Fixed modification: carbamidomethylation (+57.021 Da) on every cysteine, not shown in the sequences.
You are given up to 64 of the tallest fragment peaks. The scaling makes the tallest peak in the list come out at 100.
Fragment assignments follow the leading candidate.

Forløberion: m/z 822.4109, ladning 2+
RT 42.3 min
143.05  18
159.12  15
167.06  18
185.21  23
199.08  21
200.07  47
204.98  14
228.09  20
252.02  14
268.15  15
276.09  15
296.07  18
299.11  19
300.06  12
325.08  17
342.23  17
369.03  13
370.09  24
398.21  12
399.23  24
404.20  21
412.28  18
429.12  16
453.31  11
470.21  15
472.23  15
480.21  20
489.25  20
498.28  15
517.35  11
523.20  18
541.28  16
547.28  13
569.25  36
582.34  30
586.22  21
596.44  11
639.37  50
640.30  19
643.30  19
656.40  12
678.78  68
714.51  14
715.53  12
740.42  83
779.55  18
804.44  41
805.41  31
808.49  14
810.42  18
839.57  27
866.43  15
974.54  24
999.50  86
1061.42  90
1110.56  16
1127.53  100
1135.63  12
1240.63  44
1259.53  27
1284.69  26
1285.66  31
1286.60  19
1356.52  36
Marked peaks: 185.21 (y1 +R(+10)) | 582.34 (y5) | 639.37 (y6 +G) | 740.42 (y7 +T) | 839.57 (y8 +V) | 999.50 (y9 +C) | 1127.53 (y10 +Q) | 1240.63 (y11 +L) | 204.98 (b2 +FG) | 276.09 (b3 +A) | 404.20 (b4 +Q) | 517.35 (b5 +L) | 167.06 (y1-H2O) | 268.15 (y2-H2O) | 1110.56 (y10-NH3) | 489.25 (a5) | 640.30 (y6 isotope)
ID: FGAQLQCVTGPQATR(+10)
Assignment confidence: 0.99
Modified residues: a heavy SILAC label on R15
Chemical formula: C63[13C]6H112N18[15N]4O22S
Theoretical neutral mass: 1642.8125 Da
Precursor mass error: -3.2 ppm
Share of listed intensity explained: 36%
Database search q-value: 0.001
Source protein: Plexin-B2 (PLXNB2, O15031)
Taxon: Homo sapiens
Observed mass: 1642.807 Da
Stretches of unproven order: F1-G2, P11-T14

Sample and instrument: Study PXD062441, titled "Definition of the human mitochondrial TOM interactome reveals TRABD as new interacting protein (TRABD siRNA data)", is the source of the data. Organism(s): Homo sapiens. Sample details: strain: HEK293 Flp-In T-REx; material: whole cell lysate; medium: SILAC DMEM high glucose with 10% dialyzed FBS; time: 72 h after siRNA transfection; silac mix: TRABD siRNA versus non-targeting siRNA. Proteins were cut into peptides with trypsin. Fragmentation was carried out by HCD, with Orbitrap Ascend as the instrument. Low-resolution MS/MS; allow 0.5 m/z on fragment masses.